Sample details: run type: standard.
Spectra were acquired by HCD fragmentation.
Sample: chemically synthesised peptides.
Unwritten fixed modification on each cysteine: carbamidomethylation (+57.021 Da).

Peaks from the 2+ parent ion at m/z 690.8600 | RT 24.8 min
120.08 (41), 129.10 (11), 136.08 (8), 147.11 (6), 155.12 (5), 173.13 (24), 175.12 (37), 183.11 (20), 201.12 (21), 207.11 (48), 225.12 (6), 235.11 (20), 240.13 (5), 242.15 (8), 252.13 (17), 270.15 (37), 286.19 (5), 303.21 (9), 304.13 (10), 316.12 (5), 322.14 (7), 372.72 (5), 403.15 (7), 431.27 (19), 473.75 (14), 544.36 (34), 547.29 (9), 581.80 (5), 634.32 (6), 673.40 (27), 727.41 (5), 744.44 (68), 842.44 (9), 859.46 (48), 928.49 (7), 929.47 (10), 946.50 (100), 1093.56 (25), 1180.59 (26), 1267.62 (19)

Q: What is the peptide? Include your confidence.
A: LSSFSDAEIQKR
Estimated probability: 0.99

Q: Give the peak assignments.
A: F immonium = 120.08, a2 = 173.13, y1 = 175.12, b2-H2O = 183.11, b2 = 201.12, int(SF-CO) = 207.11, int(SF) = 235.11, int(IQ) = 242.15, b3-H2O = 270.15, y2-NH3 = 286.19, y2 = 303.21, int(SSF-H2O) = 304.13, int(DAE) = 316.12, int(SSF) = 322.14, y6(2+) = 372.72, int(SDAE) = 403.15, y3 = 431.27, y8(2+) = 473.75, y4 = 544.36, y9(2+) = 547.29, y10-H2O(2+) = 581.80, y11(2+) = 634.32, y5 = 673.40, y6-NH3 = 727.41, y6 = 744.44, y7-NH3 = 842.44, y7 = 859.46, y8-H2O = 928.49, y8-NH3 = 929.47, y8 = 946.50, y9 = 1093.56, y10 = 1180.59, y11 = 1267.62

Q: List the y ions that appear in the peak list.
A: y1, y2, y3, y4, y5, y6, y7, y8, y9, y10 and y11.

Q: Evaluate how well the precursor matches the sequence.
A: Calculated m/z: 690.8595; error: +0.7 ppm.

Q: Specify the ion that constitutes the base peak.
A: You are looking at y8 at m/z 946.50, which corresponds to the last 8 residues (SDAEIQKR), charge 1+.